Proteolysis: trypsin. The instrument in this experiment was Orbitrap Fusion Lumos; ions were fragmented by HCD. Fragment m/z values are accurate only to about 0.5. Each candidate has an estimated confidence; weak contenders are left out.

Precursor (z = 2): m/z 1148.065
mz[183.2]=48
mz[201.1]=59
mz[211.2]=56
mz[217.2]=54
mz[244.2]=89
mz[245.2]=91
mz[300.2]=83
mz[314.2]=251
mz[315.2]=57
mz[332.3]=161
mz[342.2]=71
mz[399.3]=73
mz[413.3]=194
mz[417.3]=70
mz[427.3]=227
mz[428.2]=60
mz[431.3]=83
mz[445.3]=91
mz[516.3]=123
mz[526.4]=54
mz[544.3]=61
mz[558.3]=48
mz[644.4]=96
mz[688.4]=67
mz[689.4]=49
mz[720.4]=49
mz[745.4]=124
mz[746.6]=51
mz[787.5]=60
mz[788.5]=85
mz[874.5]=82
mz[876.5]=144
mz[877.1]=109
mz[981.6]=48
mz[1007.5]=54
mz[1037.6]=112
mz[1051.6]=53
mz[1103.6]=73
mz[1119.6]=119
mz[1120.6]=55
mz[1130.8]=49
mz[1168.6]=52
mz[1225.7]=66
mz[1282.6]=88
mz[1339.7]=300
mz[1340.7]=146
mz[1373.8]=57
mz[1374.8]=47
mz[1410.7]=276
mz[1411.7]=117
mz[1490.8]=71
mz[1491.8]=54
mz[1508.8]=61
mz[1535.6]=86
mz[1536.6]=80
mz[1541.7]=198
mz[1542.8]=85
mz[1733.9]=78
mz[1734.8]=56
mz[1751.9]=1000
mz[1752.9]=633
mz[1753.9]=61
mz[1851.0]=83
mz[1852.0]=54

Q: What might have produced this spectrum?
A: MLSIVPLMAGGGMYETGAGGSAPK
Estimated probability: 99%

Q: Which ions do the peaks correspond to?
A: {"a2": 217.2, "y2": 244.2, "b2": 245.2, "b3-H2O": 314.2, "b3": 332.3, "a4": 417.3, "b4-H2O": 427.3, "b4": 445.3, "y6": 516.3, "b5-H2O": 526.4, "b5": 544.3, "y8": 644.4, "y9": 745.4, "y9 13C": 746.6, "y10": 874.5, "y19 2+": 876.5, "y11": 1037.6, "y12": 1168.6, "y13": 1225.7, "y14": 1282.6, "y15": 1339.7, "y15 13C": 1340.7, "y16": 1410.7, "y16 13C": 1411.7, "y17": 1541.7, "y17 13C": 1542.8, "y19-H2O": 1733.9, "y19": 1751.9, "y19 13C": 1752.9, "y20": 1851.0, "y20 13C": 1852.0}

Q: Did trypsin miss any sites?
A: None were missed.

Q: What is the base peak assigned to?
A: mz=1751.9; ion=y19; description=the last 19 residues (PLMAGGGMYETGAGGSAPK), charge 1+

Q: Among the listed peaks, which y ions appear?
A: y2, y6, y8, y9, y10, y11, y12, y13, y14, y15, y16, y17, y19 and y20.